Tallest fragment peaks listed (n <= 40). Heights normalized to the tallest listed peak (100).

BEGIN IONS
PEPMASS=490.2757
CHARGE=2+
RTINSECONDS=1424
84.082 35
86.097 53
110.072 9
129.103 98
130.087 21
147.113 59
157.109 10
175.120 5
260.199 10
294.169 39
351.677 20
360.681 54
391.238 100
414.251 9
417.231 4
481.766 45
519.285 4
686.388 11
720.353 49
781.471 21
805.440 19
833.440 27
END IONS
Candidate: RHPQSNLK
Confidence: 0.99
Mods: none; Elemental formula: C41H70N16O12; Share of listed intensity explained: 79%; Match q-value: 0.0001
Fragment matches: 84.082 (immonium K-NH3); 86.097 (immonium L/I); 110.072 (immonium H); 129.103 (y1-H2O); 130.087 (y1-NH3); 147.113 (y1); 260.199 (y2); 294.169 (b2); 351.677 (b6-H2O 2+); 360.681 (b6 2+); 417.231 (b7 2+); 481.766 (p-NH3 2+); 519.285 (b4); 686.388 (y6); 720.353 (b6); 805.440 (y7-H2O); 833.440 (b7)

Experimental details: The origin of the sample is Pseudomonas putida KT2440. Conditions of this sample: strain: PaW85 (KT2440 isogenic); material: whole cells; genotype: rluA deletion; medium: M9 glucose + casamino acids; time: mid-log phase. The proteins were cleaved with trypsin. Spectrometer: LTQ Orbitrap XL.